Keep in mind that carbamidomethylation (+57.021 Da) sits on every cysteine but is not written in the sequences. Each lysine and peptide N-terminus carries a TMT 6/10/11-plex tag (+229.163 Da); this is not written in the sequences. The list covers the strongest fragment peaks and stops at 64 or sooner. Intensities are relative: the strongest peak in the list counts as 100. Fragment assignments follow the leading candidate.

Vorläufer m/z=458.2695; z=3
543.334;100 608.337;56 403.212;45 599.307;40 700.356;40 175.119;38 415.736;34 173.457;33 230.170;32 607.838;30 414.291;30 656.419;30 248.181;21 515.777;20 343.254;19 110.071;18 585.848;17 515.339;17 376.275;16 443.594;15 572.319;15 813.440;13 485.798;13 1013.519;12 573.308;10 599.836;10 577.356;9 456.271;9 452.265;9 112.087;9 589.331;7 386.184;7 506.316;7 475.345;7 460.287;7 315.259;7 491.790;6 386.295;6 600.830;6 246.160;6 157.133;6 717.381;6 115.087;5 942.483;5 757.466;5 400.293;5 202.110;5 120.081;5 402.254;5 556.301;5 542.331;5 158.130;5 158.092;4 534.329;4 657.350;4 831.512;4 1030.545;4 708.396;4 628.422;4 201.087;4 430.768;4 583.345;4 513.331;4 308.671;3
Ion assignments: y1+ +R = 175.119; y3+ +PM = 403.212; y3++ = 202.110; y5++ +GR = 308.671; y6+ +T = 717.381; y7++ +L = 415.736; y9+ +AE = 1030.545; y9++ = 515.777; b1+ +L = 343.254; b2+ +A = 414.291; b3+ +E = 543.334; b4+ +L = 656.419; b5+ +T = 757.466; b7++ +GR = 485.798; b8++ +P = 534.329; y1-NH3+ = 158.092; y3-NH3+ = 386.184; y5-NH3+ = 599.307; y6-NH3+ = 700.356; y7-NH3+ = 813.440; y8-NH3+ = 942.483; y9-NH3+ = 1013.519; a1+ = 315.259; a2+ = 386.295; a3+ = 515.339; a4+ = 628.422; parent-H2O+++ = 452.265; int(AE) = 201.087; imm R-NH3 = 112.087; tag ion = 230.170
Ranking:
1) LAELTGRPMR (prob. 0.99)
Modifications: only the fixed ones
Formula: C56[13C]4H106N17[15N]O16S
Monoisotopic mass: 1371.7859 Da
Precursor mass error: +0.5 ppm
Bond coverage: 8 of 9
Organism: Homo sapiens
Order not fixed by the main ion series: G6-R7

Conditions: organism=Homo sapiens. Sample conditions: material: sperm from semen; clinical group: normal. The proteins had been digested by trypsin. Spectra from Orbitrap Fusion, fragmentation method HCD.